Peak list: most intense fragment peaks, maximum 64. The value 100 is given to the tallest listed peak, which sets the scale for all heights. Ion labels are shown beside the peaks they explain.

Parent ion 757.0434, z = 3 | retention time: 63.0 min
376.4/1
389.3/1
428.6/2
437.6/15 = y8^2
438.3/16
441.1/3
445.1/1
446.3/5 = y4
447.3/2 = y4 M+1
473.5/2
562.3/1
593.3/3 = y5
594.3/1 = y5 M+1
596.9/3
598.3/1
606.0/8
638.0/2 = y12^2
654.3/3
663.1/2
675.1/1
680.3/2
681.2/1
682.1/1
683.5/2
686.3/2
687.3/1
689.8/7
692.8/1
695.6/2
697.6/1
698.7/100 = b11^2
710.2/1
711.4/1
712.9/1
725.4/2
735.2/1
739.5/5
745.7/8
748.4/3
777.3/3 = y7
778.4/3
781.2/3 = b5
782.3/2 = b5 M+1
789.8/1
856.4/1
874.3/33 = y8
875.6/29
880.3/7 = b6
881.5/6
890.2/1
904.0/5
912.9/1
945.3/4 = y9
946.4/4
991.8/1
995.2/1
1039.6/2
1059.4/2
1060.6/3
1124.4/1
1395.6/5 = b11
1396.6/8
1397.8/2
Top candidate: [TMT6plex]-SMFDAVDQSNAPPSFGTLR
Confidence in the match: high
Calculated monoisotopic mass: 2268.1048 Da; Mass error: +1.6 ppm; Intensity explained: 54%; Backbone bonds with an ion: 8 of 18; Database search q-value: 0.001; Source protein: Apoptosis-stimulating of p53 protein 2 (TP53BP2, Q13625); Position in protein: 458-476; Taxon: Homo sapiens; Neutral mass: 2268.108 Da; Cleavage: one end was not made by the enzyme

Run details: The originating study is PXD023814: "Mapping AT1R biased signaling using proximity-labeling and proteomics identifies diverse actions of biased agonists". This sample is of Homo sapiens origin. Conditions of this sample: material: cells (streptavidin-enriched proximity-labeled proteins); genotype: doxycycline-inducible AT1R-APEX overexpression; extract: biotin-streptavidin enrichment; method: TMT multiplexed labeling, Orbitrap. Peptides were generated by digestion with trypsin. Which fragmentation method? CID. MS2 resolution: low (0.5 m/z tolerance).